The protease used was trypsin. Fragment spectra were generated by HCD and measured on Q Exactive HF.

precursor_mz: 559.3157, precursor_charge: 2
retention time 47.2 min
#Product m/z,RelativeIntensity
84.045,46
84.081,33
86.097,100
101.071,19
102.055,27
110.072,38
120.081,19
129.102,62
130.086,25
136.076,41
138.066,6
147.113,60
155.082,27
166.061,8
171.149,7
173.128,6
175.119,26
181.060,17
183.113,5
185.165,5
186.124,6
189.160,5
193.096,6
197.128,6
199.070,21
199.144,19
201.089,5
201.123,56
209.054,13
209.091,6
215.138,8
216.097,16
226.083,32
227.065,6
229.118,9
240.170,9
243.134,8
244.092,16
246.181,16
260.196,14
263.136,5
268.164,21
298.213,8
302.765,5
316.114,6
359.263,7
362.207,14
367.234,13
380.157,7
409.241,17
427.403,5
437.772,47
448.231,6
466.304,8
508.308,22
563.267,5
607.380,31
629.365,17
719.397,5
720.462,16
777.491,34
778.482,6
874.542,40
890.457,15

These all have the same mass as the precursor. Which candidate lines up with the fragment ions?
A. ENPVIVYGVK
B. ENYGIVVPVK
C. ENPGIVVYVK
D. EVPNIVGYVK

C, namely ENPGIVVYVK. b and y ions matched in the spectrum: 6 for A, 5 for B, 10 for C and 4 for D.

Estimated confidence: very strong, 99%
Peaks accounted for:
  147.113 y1
  246.181 y2
  409.241 y3
  508.308 y4
  607.380 y5
  720.462 y6
  777.491 y7
  874.542 y8
  437.772 y8^2
  244.092 b2
  129.102 y1-H2O
  130.086 y1-NH3
  226.083 b2-H2O
  227.065 b2-NH3
  380.157 b4-H2O
  102.055 a1
  216.097 a2
  155.082 PG internal
  171.149 VV-CO internal
  199.144 VV internal
  263.136 VY internal
  268.164 PGI internal
  362.207 VVY internal
  367.234 PGIV internal
  466.304 PGIVV internal
  629.365 PGIVVY internal
  84.045 immonium E-H2O
  84.081 immonium K-NH3
  86.097 immonium L/I
  136.076 immonium Y